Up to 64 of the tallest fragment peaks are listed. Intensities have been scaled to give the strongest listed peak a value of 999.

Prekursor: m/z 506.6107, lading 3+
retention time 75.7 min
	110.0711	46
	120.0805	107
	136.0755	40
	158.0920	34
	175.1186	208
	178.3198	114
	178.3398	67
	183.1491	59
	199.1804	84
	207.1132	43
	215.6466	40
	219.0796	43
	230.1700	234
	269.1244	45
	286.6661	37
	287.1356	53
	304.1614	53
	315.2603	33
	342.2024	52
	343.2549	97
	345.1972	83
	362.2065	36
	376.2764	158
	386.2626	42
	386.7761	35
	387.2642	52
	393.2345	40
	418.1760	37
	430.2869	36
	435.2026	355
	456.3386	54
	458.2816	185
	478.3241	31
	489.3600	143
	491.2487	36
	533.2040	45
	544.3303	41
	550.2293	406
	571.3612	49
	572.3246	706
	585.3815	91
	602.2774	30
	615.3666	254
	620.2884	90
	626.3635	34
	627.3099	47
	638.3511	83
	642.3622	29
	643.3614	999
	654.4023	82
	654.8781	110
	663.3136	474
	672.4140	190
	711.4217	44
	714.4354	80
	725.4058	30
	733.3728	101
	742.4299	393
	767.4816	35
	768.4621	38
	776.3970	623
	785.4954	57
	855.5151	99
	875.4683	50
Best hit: (tmt)-DINAVLIDMER - 0.99
Formula: C62[13C]4H113N16[15N]O21S
Precursor error: -1.3 ppm
Intensity explained: 68%
Cleavages seen: 10 of 10
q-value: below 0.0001
From protein: Double-stranded RNA-specific adenosine deaminase (ADAR, P55265)
Location: 329-339
Species: Homo sapiens
Measured neutral mass: 1516.810 Da
Peak assignments: 158.09 (y1-NH3); 175.12 (y1); 230.17 (intact tag); 287.14 (y2-NH3); 304.16 (y2); 342.20 (int. LID); 345.20 (b1); 418.18 (y3-NH3); 430.29 (a2); 435.20 (y3); 458.28 (b2); 533.20 (y4-NH3); 544.33 (a3); 550.23 (y4); 572.32 (b3); 615.37 (a4); 643.36 (b4); 663.31 (y5); 714.44 (a5); 725.41 (b5-NH3); 742.43 (b5); 776.40 (y6); 855.52 (b6); 875.47 (y7)

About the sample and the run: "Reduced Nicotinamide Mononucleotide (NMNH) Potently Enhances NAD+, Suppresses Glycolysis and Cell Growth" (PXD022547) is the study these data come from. The specimen is from Homo sapiens. Sample details: material: cultured cells. Cleaved with trypsin. Setup: Orbitrap Fusion Lumos, HCD.